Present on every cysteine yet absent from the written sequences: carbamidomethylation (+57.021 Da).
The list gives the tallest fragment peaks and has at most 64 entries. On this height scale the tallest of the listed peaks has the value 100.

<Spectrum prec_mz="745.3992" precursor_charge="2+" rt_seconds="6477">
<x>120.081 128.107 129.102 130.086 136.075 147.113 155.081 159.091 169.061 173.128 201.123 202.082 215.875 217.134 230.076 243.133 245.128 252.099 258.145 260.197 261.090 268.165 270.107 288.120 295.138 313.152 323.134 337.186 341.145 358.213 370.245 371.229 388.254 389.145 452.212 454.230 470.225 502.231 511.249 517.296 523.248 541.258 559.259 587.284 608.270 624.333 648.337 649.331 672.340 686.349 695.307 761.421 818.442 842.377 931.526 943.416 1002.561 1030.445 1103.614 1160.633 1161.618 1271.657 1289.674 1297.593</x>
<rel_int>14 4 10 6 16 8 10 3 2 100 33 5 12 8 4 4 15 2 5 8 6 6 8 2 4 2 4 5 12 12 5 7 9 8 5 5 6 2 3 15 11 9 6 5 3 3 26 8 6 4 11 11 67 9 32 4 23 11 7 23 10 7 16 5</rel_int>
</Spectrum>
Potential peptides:
- SIEGTALGIMEQLK (confidence 99%)
Chemical formula: C64H112N16O22S | Mass error: -1.3 ppm | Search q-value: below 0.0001 | From protein: Phosphate acyltransferase (plsX, Q8DWL9) | Protein positions: 234-247 | Organism: Streptococcus mutans | Precursor neutral mass: 1488.784 Da | Order not fixed by the main ion series: S1-I2
Interpreted peaks: y1-H2O = 129.10; y1-NH3 = 130.09; y1 = 147.11; a2 = 173.13; b2 = 201.12; int IE = 243.13; y2 = 260.20; int ME = 261.09; int EGT-H2O = 270.11; int EGT = 288.12; y3-H2O = 370.25; y3-NH3 = 371.23; y3 = 388.25; int MEQ = 389.15; b5-H2O = 470.23; int IMEQ = 502.23; y4 = 517.30; b6-H2O = 541.26; y5 = 648.34; y6 = 761.42; y7 = 818.44; y8 = 931.53; y9 = 1002.56; y10 = 1103.61; y11 = 1160.63; y12-H2O = 1271.66; y12 = 1289.67
Probably mixed in: NDPFLVSYPGLSTFSSNMEK, 3+, precursor 745.02. Ions: b2 = 230.08; b5 = 587.28; y5 = 608.27; b6 = 686.35; y8 = 943.42; y9 = 1030.45

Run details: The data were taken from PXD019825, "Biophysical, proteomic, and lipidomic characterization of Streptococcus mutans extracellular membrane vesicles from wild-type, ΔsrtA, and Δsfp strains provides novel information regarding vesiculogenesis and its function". Origin (species): Streptococcus mutans serotype C. Sample details: material: cytoplasmic membrane; medium: Terleckyj defined medium; genotype: sfp deletion. The protease here was trypsin. MS/MS acquired on Q Exactive HF.